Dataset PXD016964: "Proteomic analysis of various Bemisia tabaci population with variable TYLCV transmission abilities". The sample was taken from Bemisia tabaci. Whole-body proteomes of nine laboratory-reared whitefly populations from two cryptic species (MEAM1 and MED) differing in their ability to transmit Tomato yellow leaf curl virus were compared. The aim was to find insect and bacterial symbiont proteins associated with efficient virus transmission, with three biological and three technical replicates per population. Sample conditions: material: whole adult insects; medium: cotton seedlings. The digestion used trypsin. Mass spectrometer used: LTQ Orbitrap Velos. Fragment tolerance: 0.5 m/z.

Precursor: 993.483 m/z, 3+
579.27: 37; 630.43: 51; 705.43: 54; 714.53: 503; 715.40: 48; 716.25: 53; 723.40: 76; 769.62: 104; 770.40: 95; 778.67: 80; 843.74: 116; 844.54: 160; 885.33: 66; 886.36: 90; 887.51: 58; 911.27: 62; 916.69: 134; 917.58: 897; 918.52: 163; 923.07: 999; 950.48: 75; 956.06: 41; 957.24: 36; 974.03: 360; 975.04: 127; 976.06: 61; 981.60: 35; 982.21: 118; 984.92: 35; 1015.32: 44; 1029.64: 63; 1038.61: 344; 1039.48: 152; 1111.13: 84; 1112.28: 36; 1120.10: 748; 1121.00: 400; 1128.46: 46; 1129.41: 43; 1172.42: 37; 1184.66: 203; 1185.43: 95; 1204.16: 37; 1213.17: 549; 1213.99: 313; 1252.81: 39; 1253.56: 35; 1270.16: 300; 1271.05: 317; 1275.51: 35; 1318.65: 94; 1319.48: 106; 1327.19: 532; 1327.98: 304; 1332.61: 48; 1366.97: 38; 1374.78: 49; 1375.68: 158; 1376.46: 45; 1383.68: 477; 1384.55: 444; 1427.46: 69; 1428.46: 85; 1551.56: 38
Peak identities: [(579.27, "y6"), (630.43, "y13++"), (705.43, "y15-H2O++"), (714.53, "y15++"), (716.25, "y7"), (723.40, "b7-NH3"), (769.62, "y16-H2O++"), (778.67, "y16++"), (843.74, "y17++"), (886.36, "y9"), (887.51, "y9 isotope"), (917.58, "y18++"), (923.07, "y26+++"), (974.03, "y19++"), (1038.61, "y20++"), (1111.13, "y21-H2O++"), (1120.10, "y21++"), (1172.42, "y12"), (1184.66, "y22++"), (1204.16, "y23-H2O++"), (1213.17, "y23++"), (1270.16, "y24++"), (1327.19, "y25++"), (1374.78, "y26-H2O++"), (1383.68, "y26++"), (1551.56, "b13")]
Call: IVLNNGEYEIFMQPASSQAGLHSSNSGK (near certain)
Formula: C128H200N36O44S | Theoretical neutral mass: 2977.4240 Da | Matched intensity: 62% | Backbone bonds with an ion: 17 of 27 | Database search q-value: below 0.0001 | Neutral mass: 2977.427 Da